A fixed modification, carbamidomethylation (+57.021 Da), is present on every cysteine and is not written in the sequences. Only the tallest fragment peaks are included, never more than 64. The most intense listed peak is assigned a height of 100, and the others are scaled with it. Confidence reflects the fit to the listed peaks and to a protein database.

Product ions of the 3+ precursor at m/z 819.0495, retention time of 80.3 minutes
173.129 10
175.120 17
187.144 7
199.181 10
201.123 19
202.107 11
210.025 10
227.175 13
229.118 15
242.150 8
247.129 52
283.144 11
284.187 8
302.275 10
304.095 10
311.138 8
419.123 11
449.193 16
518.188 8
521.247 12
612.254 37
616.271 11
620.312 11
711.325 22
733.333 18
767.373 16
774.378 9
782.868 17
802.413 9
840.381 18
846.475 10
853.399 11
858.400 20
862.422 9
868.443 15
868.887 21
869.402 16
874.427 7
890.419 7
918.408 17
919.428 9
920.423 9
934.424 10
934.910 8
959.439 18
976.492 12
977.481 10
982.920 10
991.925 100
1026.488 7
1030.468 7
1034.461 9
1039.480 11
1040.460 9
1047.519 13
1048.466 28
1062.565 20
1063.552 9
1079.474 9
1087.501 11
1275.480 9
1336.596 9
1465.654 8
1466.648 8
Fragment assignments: 247.129 [y2], 616.271 [b5], 1079.474 [b9], 1465.654 [b13], 733.333 [b13^2], 782.868 [b14^2], 840.381 [b15^2], 868.887 [b16^2], 991.925 [b18^2], 1048.466 [b19^2], 229.118 [y2-18], 982.920 [b18-18^2], 304.095 [internal-DGM], 419.123 [internal-DGMD], 1466.648 [b13 isotope]
Interpretation: YDTVHGKYDGTVEVDGMDLILD (confidence 0.99)
Molecular formula: C107H163N25O39S | Mass error: +0.2 ppm | Matched intensity: 37% | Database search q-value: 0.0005 | Protein's organism: Ectocarpus siliculosus | Specificity: one end was not made by the enzyme

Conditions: The sample originates from Ectocarpus siliculosus. Peptides were produced with trypsin as the protease. Note that the data were acquired on Q Exactive HF-X with HCD fragmentation.